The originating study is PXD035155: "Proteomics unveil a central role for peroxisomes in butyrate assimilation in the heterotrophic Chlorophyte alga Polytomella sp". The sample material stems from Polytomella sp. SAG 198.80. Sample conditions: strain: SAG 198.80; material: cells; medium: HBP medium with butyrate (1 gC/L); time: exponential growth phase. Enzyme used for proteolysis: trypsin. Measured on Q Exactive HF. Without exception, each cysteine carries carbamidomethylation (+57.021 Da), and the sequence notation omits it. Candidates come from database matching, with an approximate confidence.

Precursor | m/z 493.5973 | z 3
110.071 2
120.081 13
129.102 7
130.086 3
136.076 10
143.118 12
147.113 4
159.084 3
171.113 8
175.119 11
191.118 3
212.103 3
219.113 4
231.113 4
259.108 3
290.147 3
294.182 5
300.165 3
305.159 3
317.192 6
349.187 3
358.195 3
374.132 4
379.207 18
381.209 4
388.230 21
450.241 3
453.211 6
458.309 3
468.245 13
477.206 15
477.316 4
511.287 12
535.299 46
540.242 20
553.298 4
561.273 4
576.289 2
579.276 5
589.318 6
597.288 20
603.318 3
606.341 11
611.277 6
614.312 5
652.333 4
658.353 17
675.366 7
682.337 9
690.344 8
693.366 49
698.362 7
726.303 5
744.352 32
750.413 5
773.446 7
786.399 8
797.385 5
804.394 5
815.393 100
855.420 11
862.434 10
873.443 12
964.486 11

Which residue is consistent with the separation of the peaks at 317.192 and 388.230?
The gap comes to 71.038. The residue that fits is alanine (A), residue mass 71.037.

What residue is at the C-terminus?
Arginine (R).

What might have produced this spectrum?
1) KPTPSFQSAFAAAR [near certain, 99%]

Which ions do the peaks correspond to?
693.366: y7
535.299: y5
388.230: y4
658.353: b6
120.081: Imm-F
511.287: b5
873.443: b8
175.119: y1
606.341: y6
317.192: y3
804.394: y8-NH3
290.147: internal AFA
300.165: y3-NH3

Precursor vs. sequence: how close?
From the calculated m/z, 493.5965, an error of +1.6 ppm follows.